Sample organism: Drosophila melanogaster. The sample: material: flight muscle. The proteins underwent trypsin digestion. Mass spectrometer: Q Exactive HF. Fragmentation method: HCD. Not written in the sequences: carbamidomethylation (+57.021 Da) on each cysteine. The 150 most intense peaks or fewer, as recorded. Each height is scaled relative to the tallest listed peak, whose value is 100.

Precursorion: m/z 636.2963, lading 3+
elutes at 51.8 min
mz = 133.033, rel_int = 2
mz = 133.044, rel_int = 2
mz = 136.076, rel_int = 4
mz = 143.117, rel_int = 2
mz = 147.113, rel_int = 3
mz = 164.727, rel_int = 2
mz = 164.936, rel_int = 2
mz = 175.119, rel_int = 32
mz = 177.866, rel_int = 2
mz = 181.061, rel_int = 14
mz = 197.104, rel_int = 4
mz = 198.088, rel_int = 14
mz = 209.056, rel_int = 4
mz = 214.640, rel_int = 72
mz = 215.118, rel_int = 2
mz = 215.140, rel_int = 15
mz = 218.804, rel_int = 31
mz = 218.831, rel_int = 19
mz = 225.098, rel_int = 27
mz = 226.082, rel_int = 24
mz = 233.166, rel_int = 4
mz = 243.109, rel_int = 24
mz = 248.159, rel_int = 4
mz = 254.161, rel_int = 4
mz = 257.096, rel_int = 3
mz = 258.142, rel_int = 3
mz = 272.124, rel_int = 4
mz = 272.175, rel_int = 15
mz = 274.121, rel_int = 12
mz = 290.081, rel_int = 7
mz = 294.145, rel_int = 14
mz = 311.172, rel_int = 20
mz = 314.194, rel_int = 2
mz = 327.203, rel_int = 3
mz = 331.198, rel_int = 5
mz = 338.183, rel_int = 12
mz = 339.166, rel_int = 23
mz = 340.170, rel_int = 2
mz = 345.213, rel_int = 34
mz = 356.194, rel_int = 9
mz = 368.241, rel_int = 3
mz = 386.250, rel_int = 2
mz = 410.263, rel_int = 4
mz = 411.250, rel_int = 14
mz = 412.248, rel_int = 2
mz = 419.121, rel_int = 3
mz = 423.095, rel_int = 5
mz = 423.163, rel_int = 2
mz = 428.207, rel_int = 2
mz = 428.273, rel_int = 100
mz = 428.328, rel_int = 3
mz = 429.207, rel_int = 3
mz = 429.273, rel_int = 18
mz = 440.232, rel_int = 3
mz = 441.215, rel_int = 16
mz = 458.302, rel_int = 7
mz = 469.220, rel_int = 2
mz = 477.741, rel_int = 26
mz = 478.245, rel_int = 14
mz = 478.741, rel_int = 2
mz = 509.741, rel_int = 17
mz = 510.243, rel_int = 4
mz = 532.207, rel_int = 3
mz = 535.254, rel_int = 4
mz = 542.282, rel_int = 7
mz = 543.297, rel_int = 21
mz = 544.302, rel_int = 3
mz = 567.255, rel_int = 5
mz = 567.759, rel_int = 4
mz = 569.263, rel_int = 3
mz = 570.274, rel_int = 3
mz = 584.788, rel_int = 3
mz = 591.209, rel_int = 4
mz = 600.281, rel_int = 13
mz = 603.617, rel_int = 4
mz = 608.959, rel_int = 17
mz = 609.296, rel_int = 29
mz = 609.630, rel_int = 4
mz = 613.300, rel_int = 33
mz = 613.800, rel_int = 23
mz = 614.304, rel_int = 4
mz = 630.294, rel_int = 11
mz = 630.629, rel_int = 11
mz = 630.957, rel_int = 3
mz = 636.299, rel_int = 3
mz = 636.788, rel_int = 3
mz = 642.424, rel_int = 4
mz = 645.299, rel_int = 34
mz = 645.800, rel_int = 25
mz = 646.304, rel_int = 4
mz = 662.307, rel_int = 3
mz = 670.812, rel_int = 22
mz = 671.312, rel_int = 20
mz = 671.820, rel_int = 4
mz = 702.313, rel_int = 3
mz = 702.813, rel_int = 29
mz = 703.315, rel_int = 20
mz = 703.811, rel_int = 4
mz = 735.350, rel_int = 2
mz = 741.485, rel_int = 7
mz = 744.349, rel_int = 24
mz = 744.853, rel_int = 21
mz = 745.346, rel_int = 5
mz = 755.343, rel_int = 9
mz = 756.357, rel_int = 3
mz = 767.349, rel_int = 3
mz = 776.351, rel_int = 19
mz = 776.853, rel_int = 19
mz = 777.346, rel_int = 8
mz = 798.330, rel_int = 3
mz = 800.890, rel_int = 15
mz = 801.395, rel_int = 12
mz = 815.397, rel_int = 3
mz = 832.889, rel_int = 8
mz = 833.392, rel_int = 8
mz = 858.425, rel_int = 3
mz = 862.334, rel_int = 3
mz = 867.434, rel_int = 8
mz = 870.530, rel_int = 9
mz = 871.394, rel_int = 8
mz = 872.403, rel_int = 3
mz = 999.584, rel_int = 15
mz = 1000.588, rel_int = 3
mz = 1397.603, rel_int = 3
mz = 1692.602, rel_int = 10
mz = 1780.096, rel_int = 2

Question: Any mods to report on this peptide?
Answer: Yes, report oxidation on M9.

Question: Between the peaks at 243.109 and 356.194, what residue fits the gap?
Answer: The peaks are 113.085 apart, matching leucine or isoleucine (L/I) with residue mass 113.084.

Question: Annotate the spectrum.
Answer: 175.12 is y1, 428.27 is y3, 214.64 is y3²⁺, 543.30 is y4, 509.74 is y8²⁺, 567.26 is y9²⁺, 645.30 is y11²⁺, 702.81 is y12²⁺, 776.35 is y13²⁺, 832.89 is y14²⁺, 243.11 is b2, 356.19 is b3, 314.19 is y2-NH3, 410.26 is y3-H2O, 411.25 is y3-NH3, 755.34 is y6-NH3, 477.74 is y8-CH4SO²⁺, 535.25 is y9-CH4SO²⁺, 613.30 is y11-CH4SO²⁺, 670.81 is y12-CH4SO²⁺, 744.35 is y13-CH4SO²⁺, 767.35 is y13-H2O²⁺, 800.89 is y14-CH4SO²⁺, 225.10 is b2-H2O, 226.08 is b2-NH3, 338.18 is b3-H2O, 339.17 is b3-NH3, 600.28 is b5-H2O, 871.39 is b8-H2O, 630.29 is precursor-H2O³⁺, 636.30 is precursor³⁺, 254.16 is int PR, 272.12 is int DGV, 215.14 is y3²⁺ M+1, 340.17 is b3-NH3 M+1, 429.27 is y3 M+1, 478.25 is y8-CH4SO²⁺ M+1, 510.24 is y8²⁺ M+1, 544.30 is y4 M+1, 567.76 is y9²⁺ M+1, 613.80 is y11-CH4SO²⁺ M+1, 614.30 is y11-CH4SO²⁺ M+2, 630.63 is precursor-H2O³⁺ M+1, 645.80 is y11²⁺ M+1, 646.30 is y11²⁺ M+2, 671.31 is y12-CH4SO²⁺ M+1, 703.32 is y12²⁺ M+1, 703.81 is y12²⁺ M+2, 744.85 is y13-CH4SO²⁺ M+1, 776.85 is y13²⁺ M+1, 801.40 is y14-CH4SO²⁺ M+1, 833.39 is y14²⁺ M+1, 872.40 is b8-H2O M+1

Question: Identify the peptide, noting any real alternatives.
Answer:
* QNLFDGVDM[Oxidation]VNDDPRR (99%)